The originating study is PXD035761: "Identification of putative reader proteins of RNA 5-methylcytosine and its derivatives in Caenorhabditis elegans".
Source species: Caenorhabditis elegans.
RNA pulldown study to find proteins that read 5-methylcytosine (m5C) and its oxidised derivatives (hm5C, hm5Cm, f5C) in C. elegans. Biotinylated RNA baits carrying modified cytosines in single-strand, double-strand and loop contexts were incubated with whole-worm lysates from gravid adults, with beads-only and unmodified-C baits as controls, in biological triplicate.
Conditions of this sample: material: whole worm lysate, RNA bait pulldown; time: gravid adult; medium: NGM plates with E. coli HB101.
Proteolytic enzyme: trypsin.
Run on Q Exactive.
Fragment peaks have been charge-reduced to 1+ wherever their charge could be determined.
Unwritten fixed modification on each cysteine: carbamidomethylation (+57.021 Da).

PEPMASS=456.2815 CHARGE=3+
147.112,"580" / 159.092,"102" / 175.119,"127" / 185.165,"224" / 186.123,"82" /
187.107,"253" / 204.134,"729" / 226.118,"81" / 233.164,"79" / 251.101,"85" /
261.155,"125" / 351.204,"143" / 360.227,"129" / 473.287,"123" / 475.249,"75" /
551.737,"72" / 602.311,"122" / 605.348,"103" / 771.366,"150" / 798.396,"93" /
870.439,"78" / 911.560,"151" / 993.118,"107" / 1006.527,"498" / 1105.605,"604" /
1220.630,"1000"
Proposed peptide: VLDKPVEILVGGK (0.90)
PTMs: none
Chemical formula: C63H111N15O18
Monoisotopic mass: 1365.8232 Da
Error: -0.4 ppm
Matched intensity: 38%
Backbone bonds with an ion: 5 of 12
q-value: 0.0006
Source protein: RNA helicase (ddx-46, Q965K2)
Protein positions: 506-518
Species: Caenorhabditis elegans
Neutral mass: 1365.823 Da
Order taken from the database: V1-K4, P5-L9
What each peak is: y1+ +K 147.112, y2+ +G 204.134, y3+ +G 261.155, y4+ +V 360.227, y9+ 911.560, y2-H2O+ 186.123, y2-NH3+ 187.107, a2+ 185.165